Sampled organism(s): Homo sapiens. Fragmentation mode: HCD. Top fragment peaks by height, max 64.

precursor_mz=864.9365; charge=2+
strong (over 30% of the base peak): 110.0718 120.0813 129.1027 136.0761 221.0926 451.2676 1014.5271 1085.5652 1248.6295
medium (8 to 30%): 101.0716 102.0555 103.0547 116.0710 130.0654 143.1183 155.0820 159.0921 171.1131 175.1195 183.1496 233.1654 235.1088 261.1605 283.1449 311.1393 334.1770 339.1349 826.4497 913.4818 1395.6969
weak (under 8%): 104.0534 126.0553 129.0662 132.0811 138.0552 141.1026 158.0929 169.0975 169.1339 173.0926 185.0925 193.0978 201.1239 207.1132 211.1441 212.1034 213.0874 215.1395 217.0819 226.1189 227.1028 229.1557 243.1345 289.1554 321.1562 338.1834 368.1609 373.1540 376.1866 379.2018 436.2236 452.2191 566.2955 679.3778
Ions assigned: 175.12 (y1+), 338.18 (y2+), 451.27 (y3+), 566.30 (y4+), 679.38 (y5+), 826.45 (y6+), 913.48 (y7+), 1014.53 (y8+), 1085.57 (y9+), 1248.63 (y10+), 1395.70 (y11+), 221.09 (b2+), 334.18 (b3+), 158.09 (y1-NH3+), 321.16 (y2-NH3+), 193.10 (a2+), 143.12 (internal GI-CO), 155.08 (internal AT-H2O), 171.11 (internal GI), 173.09 (internal AT), 207.11 (internal YA-CO), 233.17 (internal IF-CO), 235.11 (internal YA), 261.16 (internal IF), 283.14 (internal FY-CO), 311.14 (internal FY), 376.19 (internal FLD), 120.08 (Imm-F), 136.08 (Imm-Y)
Assignment: YGIFYATSFLDLYR
P(correct): 99%
Modifications: none
Molecular formula: C85H117N17O22
Precursor error: +1.5 ppm
Bond coverage: 12 of 13
Protein: Sortilin-related receptor (SORL1, Q92673)
Protein positions: 1870-1883
Taxon: Homo sapiens
Order taken from the database: Y1-G2